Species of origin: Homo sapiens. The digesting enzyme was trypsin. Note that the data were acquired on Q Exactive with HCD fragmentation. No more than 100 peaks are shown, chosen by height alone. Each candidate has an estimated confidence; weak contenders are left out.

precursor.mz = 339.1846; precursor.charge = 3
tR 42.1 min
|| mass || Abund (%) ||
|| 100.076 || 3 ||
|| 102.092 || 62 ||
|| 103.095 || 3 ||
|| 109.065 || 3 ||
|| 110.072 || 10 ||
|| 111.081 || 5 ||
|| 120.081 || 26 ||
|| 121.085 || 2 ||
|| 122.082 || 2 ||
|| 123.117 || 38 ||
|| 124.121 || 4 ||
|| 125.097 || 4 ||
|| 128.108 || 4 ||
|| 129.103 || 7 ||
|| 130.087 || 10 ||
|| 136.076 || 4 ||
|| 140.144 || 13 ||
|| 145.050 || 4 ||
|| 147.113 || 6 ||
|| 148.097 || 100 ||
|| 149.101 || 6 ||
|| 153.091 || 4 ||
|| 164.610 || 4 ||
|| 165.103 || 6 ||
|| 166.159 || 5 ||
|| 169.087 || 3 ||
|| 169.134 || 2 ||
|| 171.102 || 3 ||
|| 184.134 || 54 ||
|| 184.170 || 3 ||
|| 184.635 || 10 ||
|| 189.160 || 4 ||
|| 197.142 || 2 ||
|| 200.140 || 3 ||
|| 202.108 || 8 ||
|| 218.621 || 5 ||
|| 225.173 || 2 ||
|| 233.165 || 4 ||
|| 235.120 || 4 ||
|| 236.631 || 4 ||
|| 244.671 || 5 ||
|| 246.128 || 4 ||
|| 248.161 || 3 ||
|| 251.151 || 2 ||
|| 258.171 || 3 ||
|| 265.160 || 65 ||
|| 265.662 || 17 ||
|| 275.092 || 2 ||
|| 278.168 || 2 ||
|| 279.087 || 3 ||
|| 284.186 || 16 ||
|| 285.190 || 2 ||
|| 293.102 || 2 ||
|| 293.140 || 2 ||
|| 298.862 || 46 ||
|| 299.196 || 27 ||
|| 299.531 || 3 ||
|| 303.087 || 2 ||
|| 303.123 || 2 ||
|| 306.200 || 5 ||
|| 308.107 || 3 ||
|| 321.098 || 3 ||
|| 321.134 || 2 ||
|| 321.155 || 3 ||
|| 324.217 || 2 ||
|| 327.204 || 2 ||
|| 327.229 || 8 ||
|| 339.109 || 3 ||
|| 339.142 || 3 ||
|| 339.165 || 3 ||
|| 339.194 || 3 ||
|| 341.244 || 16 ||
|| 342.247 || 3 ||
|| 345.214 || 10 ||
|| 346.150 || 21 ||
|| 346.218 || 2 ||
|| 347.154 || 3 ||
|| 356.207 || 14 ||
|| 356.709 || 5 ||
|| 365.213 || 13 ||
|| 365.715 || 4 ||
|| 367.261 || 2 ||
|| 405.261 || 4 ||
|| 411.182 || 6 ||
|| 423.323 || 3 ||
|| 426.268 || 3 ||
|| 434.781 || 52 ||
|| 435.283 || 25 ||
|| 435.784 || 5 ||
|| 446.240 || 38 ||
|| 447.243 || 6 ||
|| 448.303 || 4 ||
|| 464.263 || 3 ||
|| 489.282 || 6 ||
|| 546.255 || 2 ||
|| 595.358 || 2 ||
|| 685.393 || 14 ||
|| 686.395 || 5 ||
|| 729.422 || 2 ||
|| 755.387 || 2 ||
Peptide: LFC(+57.02)LHPTK
ID confidence: highly likely
PTMs: carbamidomethylation on C3
Monoisotopic mass: 1014.5321 Da
Mass error: -0.1 ppm
Intensity explained: 9%
From protein: Ubiquitin carboxyl-terminal hydrolase 47 (USP47, Q96K76)
Taxon: Homo sapiens
Residues the ladder does not order: L1-F2, L4-H5
Fragment ions: 147.11 y1, 248.16 y2, 345.21 y3, 595.36 y5, 755.39 y6, 129.10 y1-H2O, 130.09 y1-NH3, 327.20 y3-H2O, 464.26 y4-H2O, 233.17 a2, 110.07 imm H, 120.08 imm F, 121.09 imm F M+1, 346.22 y3 M+1